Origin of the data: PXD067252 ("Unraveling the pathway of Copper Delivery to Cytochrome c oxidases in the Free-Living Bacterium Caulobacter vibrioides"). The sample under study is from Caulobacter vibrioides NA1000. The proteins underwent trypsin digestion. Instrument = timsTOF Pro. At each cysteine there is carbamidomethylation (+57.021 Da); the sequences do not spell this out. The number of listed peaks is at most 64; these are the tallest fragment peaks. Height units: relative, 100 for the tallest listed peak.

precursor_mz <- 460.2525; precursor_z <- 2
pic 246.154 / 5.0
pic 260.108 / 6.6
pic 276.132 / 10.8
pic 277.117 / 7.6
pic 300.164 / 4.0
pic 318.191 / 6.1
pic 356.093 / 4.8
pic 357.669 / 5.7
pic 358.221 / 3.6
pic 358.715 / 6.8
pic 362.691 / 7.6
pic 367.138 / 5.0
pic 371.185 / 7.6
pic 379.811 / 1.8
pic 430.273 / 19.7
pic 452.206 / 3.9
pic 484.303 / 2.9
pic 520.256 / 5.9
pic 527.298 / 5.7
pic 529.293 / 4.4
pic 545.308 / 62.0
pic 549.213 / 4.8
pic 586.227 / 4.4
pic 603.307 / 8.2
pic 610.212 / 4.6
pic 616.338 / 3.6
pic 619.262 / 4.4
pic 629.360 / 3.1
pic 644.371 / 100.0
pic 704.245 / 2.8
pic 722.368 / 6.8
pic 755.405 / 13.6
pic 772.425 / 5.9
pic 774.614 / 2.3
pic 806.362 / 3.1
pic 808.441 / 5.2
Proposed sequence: FQVDIAAR (0.99)
Share of listed intensity explained: 46%; Protein: Isocitrate lyase (CCNA_01841, A0A0H3C983); Position in protein: 441-448; Organism: Caulobacter vibrioides; Measured neutral mass: 918.490 Da; Residues whose order the peaks leave open: V3-D4, A7-R8
Peak identities:
mz,ion
246.154,y2
276.132,b2
300.164,y3-NH3
430.273,y4
603.307,b5
644.371,y6
755.405,y7-NH3
772.425,y7